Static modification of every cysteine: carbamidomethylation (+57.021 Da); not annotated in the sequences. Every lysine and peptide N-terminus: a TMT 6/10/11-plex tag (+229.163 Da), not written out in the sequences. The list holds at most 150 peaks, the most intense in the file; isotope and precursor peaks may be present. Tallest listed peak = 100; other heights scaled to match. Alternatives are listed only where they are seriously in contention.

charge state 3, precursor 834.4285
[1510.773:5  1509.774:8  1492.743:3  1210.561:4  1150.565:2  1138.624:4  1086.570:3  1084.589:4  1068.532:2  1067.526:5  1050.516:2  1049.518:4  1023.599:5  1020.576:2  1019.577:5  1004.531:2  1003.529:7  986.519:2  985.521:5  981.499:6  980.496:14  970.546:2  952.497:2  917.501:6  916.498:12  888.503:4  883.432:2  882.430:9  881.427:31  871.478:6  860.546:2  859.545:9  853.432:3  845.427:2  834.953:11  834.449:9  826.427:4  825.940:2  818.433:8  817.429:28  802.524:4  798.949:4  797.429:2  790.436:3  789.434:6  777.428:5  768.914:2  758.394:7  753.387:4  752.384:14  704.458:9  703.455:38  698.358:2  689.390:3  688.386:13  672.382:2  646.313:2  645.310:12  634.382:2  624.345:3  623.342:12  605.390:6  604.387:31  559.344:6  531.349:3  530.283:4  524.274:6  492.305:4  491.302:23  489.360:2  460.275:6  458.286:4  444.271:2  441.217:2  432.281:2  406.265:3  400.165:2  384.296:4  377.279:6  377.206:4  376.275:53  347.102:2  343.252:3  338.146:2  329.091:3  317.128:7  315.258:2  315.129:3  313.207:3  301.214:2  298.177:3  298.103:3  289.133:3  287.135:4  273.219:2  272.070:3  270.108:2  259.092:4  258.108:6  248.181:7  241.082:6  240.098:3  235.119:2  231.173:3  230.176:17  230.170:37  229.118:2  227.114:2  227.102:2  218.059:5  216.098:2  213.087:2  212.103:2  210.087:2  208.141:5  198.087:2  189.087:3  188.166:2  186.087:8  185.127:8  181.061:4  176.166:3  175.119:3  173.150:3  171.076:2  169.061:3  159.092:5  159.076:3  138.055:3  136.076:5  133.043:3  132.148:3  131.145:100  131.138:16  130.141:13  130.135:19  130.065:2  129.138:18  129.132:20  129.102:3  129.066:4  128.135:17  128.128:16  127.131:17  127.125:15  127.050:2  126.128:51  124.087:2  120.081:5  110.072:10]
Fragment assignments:
reporter ion	131.145
y1	376.275
reporter ion	126.128
y4	703.455
cleaved tag	230.170
b5	881.427
y3	604.387
b5-CH4SO	817.429
y2	491.302
reporter ion	129.132
reporter ion	130.135
reporter ion	129.138
reporter ion	128.135
reporter ion	127.131
reporter ion	128.128
reporter ion	131.138
reporter ion	127.125
b4	752.384
b6	980.496
reporter ion	130.141
b4-CH4SO	688.386
b3	623.342
b6-CH4SO	916.498
y6	859.545
b5 M+1	882.430
y4 M+1	704.458
b5-CH4SO M+1	818.433
CGV internal	317.128
b7-CH4SO	1003.529
b3-CH4SO	559.344
b2	524.274
b6 M+1	981.499
b2-CH4SO	460.275
y3 M+1	605.390
y1 M+1	377.279
b6-CH4SO M+1	917.501
y7	1019.577
b7	1067.526
immonium F	120.081
b4 M+1	753.387
TGQ internal	287.135
b1	377.206
b7-H2O	1049.518
y5	802.524
y2 M+1	492.305
immonium C(cam)	133.043
b4-CH4SO M+1	689.390
a5	853.432
ECG-H2O internal	329.091
GQE internal	315.129
b3 M+1	624.345
cleaved tag M+1	231.173
reporter ion M+1	132.148
b5 M+2	883.432
b8-H2O	1150.565
y6 M+1	860.546
y7 M+1	1020.576
a6	952.497
b7 M+1	1068.532
ECG internal	347.102
b7-H2O M+1	1050.516
b7-CH4SO M+1	1004.531
Top candidate: M(+15.99)FVEEVSTGQECGVVLDK
Confidence in the match: 0.99
Modified residues: oxidation on M1
Molecular formula: C102[13C]8H179N23[15N]2O36S2
Bonds covered: 14 of 17
From protein: Alanine--tRNA ligase, cytoplasmic (AARS1, P49588)
Protein positions: 514-531
Neutral mass: 2500.264 Da

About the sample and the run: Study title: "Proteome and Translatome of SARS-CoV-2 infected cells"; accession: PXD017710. Material from Homo sapiens was analysed. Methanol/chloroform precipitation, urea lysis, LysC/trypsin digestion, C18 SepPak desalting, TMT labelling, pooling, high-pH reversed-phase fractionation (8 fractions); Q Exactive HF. Recorded for this sample: run type: fraction series; material: cells; fraction: 4. Digest: trypsin. Setup: Q Exactive HF, HCD.